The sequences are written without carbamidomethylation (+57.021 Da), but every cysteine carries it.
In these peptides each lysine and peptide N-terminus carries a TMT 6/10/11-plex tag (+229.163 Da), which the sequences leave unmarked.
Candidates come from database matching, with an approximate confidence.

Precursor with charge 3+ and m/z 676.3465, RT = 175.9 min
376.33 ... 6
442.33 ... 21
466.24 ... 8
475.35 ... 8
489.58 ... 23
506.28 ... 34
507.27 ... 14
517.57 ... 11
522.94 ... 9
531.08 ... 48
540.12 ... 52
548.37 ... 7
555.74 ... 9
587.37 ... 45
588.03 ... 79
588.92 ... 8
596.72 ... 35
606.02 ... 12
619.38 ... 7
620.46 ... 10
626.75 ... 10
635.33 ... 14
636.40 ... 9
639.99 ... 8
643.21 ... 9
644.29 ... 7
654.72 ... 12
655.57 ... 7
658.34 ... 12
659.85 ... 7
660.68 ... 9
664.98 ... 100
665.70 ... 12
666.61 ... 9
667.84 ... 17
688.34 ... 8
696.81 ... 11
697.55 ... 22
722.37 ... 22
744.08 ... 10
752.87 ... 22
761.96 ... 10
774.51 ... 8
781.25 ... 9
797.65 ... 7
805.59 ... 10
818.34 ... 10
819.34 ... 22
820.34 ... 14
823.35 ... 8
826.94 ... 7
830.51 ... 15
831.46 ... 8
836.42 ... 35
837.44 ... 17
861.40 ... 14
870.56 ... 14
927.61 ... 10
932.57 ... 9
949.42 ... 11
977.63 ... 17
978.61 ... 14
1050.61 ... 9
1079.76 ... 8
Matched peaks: {"y4": 506.28, "y5 +E": 635.33, "y6 +S": 722.37, "y7 +N": 836.42, "y8 +L": 949.42, "y8++": 475.35, "y9 +T": 1050.61, "b2 +VL": 442.33, "b6": 830.51, "b7 +F": 977.63, "b8++ +T": 540.12, "b9++ +L": 596.72, "y7-H2O": 818.34, "y7-NH3": 819.34, "y8-H2O++": 466.24, "b8-H2O++": 531.08, "b9-H2O++": 587.37, "y4 iso1": 507.27, "y7-NH3 iso1": 820.34, "b6 iso1": 831.46, "y7 iso1": 837.44}
Best match: VLPSFGFTLNSEGCNR (99%)
Mods: only the fixed ones | Precursor mass error: +1.6 ppm | Bonds covered: 8 of 15 | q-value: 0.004 | Organism: Homo sapiens | Observed mass: 2026.018 Da | Residues the ladder does not order: V1-L2, P3-G6, G13-R16

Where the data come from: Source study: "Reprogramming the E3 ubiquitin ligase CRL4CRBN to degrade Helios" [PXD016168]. organism=Homo sapiens. Recorded for this sample: run type: fraction series; strain: Jurkat; material: cells; health: T-cell acute lymphoblastic leukemia cell line; time: 4 hours; tmt channels: vehicle (DMSO) x3, ALV1 1 µM, ALV2 1 µM; fraction: 17. The digesting enzyme was trypsin. Acquisition: CID on Orbitrap Fusion Lumos. Fragment masses are of low resolution, good to about 0.5 m/z.